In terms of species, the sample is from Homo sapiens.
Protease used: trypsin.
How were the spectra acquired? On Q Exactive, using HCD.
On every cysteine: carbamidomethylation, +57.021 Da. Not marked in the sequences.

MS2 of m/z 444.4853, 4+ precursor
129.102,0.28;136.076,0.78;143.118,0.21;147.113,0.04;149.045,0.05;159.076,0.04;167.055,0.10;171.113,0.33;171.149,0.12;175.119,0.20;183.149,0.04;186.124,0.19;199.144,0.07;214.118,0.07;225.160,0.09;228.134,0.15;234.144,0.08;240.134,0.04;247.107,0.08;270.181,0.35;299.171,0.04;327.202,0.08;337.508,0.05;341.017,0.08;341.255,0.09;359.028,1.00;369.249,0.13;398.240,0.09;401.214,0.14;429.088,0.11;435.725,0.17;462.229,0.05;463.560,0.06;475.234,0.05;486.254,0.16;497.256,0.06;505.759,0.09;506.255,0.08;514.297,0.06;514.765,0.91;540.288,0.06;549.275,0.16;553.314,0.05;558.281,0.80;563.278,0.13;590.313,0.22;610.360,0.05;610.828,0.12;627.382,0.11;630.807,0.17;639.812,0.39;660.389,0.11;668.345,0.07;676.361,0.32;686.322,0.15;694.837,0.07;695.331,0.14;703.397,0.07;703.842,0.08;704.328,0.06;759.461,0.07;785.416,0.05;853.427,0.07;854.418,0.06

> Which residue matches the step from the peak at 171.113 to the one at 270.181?
Taking the difference yields 99.068, in agreement with valine (V), residue mass 99.068.

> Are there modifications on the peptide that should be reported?
No reportable modification.

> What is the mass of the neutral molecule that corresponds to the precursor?
It is 1773.912 Da, since (m/z − 1.00728) × 4 gives that value.

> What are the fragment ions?
175.12,y1 +R
401.21,y3 +PE
486.25,y8^2
514.77,y9^2 +G
558.28,y10^2 +S
639.81,y11^2 +Y
703.84,y12^2 +Q
171.11,b2 +VA
270.18,b3 +V
369.25,b4 +V
540.29,y4-NH3
668.35,y5-NH3
853.43,y7-NH3
505.76,y9-H2O^2
506.26,y9-NH3^2
549.28,y10-H2O^2
630.81,y11-H2O^2
694.84,y12-H2O^2
695.33,y12-NH3^2
143.12,a2
341.26,a4
159.08,internal GT
171.15,internal VV-CO
199.14,internal VV
228.13,internal VQ
327.20,internal VVQ
398.24,internal AVVQ
136.08,Imm-Y

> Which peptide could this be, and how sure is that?
VAVVQYSGTGQQRPER - firm

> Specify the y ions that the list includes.
y1, y3, y8, y9, y10, y11 and y12.